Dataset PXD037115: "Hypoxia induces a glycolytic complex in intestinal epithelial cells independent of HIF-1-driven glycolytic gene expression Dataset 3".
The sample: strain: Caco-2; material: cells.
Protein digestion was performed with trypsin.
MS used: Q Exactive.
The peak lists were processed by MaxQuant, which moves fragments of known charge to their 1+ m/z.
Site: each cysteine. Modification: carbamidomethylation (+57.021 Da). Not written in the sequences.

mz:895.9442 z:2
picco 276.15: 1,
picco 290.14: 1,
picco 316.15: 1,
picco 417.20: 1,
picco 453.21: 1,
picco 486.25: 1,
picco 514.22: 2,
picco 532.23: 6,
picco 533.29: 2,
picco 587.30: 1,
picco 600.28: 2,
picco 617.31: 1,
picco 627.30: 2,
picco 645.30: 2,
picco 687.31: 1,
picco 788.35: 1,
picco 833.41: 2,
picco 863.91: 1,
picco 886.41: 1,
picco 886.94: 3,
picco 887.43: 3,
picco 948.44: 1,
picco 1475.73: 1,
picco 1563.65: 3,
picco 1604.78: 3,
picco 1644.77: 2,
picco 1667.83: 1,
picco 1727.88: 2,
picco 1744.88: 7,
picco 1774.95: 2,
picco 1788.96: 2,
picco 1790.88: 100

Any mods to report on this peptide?
The answer is no.

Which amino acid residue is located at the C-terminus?
K, lysine.

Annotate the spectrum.
mz,ion
276.15,y2
533.29,y4
833.41,y6
948.44,y7
1475.73,y12
1604.78,y13
316.15,b3
417.20,b4
532.23,b5
645.30,b6
1644.77,b14
514.22,b5-H2O
627.30,b6-H2O
617.31,a6
886.94,p-H2O²⁺
887.43,p-NH3²⁺
1790.88,p

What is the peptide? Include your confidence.
SVETDIVVDHYKEEK, probability 99%

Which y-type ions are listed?
y2, y4, y6, y7, y12 and y13.

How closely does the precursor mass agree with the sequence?
The computed m/z is 895.9440; the error is therefore +0.2 ppm.

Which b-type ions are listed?
b3, b4, b5, b6 and b14.

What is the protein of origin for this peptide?
Heat shock protein 75 kDa, mitochondrial (TRAP1, Q12931), residues 549 to 563.